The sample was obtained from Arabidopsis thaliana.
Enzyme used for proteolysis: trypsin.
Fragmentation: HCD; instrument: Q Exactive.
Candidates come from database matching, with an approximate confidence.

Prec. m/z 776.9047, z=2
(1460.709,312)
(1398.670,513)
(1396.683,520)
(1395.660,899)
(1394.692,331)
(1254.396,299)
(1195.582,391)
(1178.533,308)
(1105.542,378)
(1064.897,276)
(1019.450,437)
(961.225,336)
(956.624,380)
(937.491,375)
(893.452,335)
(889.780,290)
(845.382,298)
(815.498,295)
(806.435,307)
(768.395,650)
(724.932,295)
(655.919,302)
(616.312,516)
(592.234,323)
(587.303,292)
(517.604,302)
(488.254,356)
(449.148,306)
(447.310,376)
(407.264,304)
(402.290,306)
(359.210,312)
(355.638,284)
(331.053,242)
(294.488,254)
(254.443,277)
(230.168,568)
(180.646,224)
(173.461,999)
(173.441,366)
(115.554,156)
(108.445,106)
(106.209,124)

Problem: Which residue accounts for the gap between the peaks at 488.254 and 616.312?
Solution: For a gap of 128.058, the match is glutamine (Q), with residue mass 128.059.

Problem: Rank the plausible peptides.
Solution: [TMT6plex]-EEQMSGQSAK[TMT6plex], 98%

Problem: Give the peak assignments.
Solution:
ion	m/z
whole tag	230.168
b1	359.210
y2	447.310
b2	488.254
b3	616.312
parent-17^2+	768.395
y7	937.491
b7	1019.450